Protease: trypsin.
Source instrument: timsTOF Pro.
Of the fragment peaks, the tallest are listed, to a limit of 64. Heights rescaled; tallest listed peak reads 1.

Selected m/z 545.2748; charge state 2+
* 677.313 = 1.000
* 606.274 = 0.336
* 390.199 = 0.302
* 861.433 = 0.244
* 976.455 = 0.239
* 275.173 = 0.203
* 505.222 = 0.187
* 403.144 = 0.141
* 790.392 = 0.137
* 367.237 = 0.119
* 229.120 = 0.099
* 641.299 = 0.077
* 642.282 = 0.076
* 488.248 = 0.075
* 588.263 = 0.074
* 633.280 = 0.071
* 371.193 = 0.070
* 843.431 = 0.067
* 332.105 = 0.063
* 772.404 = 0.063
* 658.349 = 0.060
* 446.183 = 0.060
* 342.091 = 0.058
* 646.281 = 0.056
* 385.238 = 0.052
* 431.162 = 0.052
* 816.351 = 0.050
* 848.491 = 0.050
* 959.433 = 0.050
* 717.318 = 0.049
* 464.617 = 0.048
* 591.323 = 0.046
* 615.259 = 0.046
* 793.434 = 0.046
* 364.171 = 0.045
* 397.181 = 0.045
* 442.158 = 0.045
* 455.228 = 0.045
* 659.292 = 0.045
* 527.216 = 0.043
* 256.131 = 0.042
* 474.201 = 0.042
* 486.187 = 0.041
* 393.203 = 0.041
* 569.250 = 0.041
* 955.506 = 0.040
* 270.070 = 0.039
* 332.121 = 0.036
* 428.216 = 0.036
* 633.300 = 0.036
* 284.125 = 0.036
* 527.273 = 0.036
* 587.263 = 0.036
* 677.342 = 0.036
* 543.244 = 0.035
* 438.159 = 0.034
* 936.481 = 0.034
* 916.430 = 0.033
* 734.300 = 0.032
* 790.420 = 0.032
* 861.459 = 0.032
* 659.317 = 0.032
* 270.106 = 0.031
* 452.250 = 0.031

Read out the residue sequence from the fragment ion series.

Charge 2+ and m/z 545.2748 put the neutral mass of the precursor at 1088.535 Da.

y fragments, read from the C-terminus, starting with one water and one proton (19.018):
y(n) 275.173: +256.155 = a gap that may be K + Q (this step gives no order)
y(n) 390.199: +115.026 = D
y(n) 505.222: +115.023 = D
y(n) 606.274: +101.052 = T
y(n) 677.313: +71.039 = A
y(n) 790.392: +113.079 = L/I
y(n) 861.433: +71.041 = A
y(n) 976.455: +115.022 = D
Whole peptide (MH+) minus the last y ion: 113.09 = L/I

Reading, N- to C-terminus: LDALATDD<256.155> (unresolved stretches are given as masses). L = Leu or Ile.

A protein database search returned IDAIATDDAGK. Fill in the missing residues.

- AGK: calculated 256.154, observed 256.155
The peptide's calculated mass is 1088.535 Da.

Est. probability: 99%
Fragment matches: 229.120 -> b2, 275.173 -> y3, 371.193 -> internal-DAIA, 390.199 -> y4, 403.144 -> internal-ATDD, 505.222 -> y5, 588.263 -> y6-H2O, 606.274 -> y6, 659.292 -> y7-H2O, 677.313 -> y7, 790.392 -> y8, 843.431 -> y9-H2O, 861.433 -> y9, 959.433 -> y10-NH3, 976.455 -> y10